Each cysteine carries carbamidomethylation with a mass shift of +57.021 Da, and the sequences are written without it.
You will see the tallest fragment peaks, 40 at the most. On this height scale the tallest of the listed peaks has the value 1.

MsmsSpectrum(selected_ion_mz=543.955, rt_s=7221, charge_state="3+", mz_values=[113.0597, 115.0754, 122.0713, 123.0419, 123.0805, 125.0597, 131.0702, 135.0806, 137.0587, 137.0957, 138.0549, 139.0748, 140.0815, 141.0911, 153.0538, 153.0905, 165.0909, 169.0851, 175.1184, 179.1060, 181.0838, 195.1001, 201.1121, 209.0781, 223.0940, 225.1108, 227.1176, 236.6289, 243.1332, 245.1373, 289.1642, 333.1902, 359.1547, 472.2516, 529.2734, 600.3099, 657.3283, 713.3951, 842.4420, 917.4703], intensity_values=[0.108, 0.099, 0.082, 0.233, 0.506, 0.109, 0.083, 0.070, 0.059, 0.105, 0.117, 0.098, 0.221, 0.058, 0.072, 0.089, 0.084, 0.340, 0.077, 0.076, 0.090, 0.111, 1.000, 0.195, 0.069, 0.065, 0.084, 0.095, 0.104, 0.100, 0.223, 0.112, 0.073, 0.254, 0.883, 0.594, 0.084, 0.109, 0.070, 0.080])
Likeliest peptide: AM(+15.99)LETLLELAGPAER (confidence 0.90)
Modified residues: oxidation on M2
Formula: C70H120N18O24S
Theoretical neutral mass: 1628.8444 Da
Bonds covered: 6 of 14
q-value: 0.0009
Taxon: Chlamydomonas reinhardtii
Observed mass: 1628.843 Da
Peak assignments:
m/z 175.1184: y1
m/z 236.6289: y4++
m/z 472.2516: y4
m/z 529.2734: y5
m/z 600.3099: y6
m/z 657.3283: b6-H2O
m/z 713.3951: y7
m/z 842.4420: y8
m/z 917.4703: b8

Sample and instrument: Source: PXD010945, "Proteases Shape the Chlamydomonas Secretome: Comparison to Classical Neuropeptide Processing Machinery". Organism: Chlamydomonas reinhardtii. Sample conditions: material: soluble secretome of mating gametes; extract: SDS-PAGE gel slice, tryptic digest. Digestion: trypsin. Analysis was carried out on Orbitrap Fusion.